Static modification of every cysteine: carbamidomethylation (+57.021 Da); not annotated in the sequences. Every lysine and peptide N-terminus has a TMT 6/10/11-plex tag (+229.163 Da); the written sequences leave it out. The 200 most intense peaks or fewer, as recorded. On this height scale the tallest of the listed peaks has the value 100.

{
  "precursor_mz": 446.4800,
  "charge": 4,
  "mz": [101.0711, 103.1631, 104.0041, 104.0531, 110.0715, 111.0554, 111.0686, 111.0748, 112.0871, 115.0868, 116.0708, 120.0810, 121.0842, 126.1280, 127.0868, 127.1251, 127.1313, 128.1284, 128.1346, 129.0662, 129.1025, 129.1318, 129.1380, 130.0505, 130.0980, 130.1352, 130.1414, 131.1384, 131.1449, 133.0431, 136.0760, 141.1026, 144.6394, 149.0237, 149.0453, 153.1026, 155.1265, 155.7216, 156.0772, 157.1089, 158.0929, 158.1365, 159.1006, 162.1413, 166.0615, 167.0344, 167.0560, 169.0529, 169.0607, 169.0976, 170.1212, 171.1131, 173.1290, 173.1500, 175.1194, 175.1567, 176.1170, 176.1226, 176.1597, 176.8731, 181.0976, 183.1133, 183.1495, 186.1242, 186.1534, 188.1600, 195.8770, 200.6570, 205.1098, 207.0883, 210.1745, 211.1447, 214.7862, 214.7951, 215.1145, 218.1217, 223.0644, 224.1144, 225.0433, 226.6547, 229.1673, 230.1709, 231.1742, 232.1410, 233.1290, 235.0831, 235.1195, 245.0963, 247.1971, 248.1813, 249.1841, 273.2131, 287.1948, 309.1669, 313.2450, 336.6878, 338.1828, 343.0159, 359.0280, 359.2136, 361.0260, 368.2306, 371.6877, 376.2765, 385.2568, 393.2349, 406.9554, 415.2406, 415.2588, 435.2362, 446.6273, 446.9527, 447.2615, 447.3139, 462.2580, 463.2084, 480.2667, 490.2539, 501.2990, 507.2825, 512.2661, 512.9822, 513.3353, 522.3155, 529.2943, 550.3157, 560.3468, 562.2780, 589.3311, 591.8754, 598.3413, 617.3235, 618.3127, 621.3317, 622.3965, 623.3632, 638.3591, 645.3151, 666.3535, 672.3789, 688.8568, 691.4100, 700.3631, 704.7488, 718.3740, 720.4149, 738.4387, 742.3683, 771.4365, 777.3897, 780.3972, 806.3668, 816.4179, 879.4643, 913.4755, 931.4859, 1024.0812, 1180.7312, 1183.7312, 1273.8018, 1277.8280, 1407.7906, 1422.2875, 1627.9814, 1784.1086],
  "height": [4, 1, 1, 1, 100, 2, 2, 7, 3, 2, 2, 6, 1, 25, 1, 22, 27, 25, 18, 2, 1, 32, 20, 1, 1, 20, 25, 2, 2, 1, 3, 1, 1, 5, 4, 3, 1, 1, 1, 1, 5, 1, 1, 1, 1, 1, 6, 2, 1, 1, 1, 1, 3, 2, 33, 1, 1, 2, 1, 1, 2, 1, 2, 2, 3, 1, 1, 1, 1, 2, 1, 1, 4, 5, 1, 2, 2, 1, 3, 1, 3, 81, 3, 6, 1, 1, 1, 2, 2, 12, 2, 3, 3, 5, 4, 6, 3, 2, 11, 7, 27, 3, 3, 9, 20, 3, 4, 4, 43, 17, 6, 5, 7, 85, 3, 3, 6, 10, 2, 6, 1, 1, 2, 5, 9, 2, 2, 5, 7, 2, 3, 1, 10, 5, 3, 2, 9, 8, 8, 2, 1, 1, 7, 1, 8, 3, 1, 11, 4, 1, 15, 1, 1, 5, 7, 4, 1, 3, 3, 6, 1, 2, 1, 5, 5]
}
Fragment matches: 175.1194: y1 +R; 338.1828: y2 +Y; 435.2362: y3 +P; 218.1217: y3(2+); 287.1948: b1 +G; 529.2943: b3 +QN; 666.3535: b4 +H; 780.3972: b5 +N; 879.4643: b6 +V; 157.1089: y1-H2O; 158.0929: y1-NH3; 512.2661: b3-NH3; 501.2990: a3; 638.3591: a4; 101.0711: immonium Q; 110.0715: immonium H; 112.0871: immonium R-NH3; 120.0810: immonium F; 136.0760: immonium Y; 230.1709: intact tag; 126.1280: tag reporter; 127.1251: tag reporter; 127.1313: tag reporter; 128.1284: tag reporter; 128.1346: tag reporter; 129.1318: tag reporter; 129.1380: tag reporter; 130.1352: tag reporter; 130.1414: tag reporter; 131.1384: tag reporter; 131.1449: tag reporter; 111.0748: immonium H 13C; 121.0842: immonium F 13C; 176.1226: y1 13C; 231.1742: intact tag 13C
Candidate peptides:
1. GQNHNVQGFHPYR (0.99)
Elemental formula: C76[13C]4H116N25[15N]O21
Monoisotopic mass: 1781.8913 Da
Precursor mass error: -0.2 ppm
Cleavages seen: 8 of 12
Source protein: DAZ-associated protein 1 (DAZAP1, Q96EP5)
Location: 394-406
Neutral mass: 1781.891 Da
Order not fixed by the main ion series: Q2-N3, Q7-H10

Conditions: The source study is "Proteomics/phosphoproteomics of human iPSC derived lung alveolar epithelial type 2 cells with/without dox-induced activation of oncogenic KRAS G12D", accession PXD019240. Species of origin: Homo sapiens. Experimental condition: strain: iPSC line with NKX2-1 GFP and SFTPC tdTomato reporters; material: iPSC-derived alveolar epithelial type 2 cells; genotype: doxycycline-inducible KRAS G12D in AAVS1; extract: whole proteome; tmt mix: doxycycline vs vehicle. Digestion of the proteins employed trypsin. The peptides were measured on Q Exactive HF-X. The software merged each recognised isotope cluster into one peak at charge 1.